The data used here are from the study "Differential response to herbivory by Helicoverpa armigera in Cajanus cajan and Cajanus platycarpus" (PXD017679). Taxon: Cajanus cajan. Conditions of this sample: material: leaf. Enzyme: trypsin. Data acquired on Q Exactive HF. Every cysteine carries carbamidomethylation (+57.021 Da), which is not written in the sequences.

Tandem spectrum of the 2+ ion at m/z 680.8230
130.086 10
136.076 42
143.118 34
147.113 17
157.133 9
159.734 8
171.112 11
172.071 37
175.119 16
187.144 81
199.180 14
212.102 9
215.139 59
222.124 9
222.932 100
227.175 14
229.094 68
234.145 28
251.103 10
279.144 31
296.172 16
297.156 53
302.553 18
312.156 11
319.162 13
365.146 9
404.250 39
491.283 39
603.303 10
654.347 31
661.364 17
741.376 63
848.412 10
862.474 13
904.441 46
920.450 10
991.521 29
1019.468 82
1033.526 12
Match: GNGIDYSYSGLSK, probability 99%
Modified residues: none; Formula: C59H89N15O22; Monoisotopic mass: 1359.6307 Da; Matched intensity: 51%; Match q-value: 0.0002; Source protein: CYTH domain-containing protein (KK1_027419, A0A151S7L9); Location: 184-196; Taxon: Cajanus cajan; Neutral mass: 1359.631 Da; Order not fixed by the main ion series: G1-N2, G10-L11
Fragment assignments: {"y1": 147.113, "y2": 234.145, "y4": 404.250, "y5": 491.283, "y6": 654.347, "y7": 741.376, "y8": 904.441, "y9": 1019.468, "b2": 172.071, "b3": 229.094, "y1-NH3": 130.086, "y6-NH3++": 319.162, "internal-GI-CO": 143.118, "internal-GI": 171.112, "internal-YS": 251.103, "immonium Y": 136.076}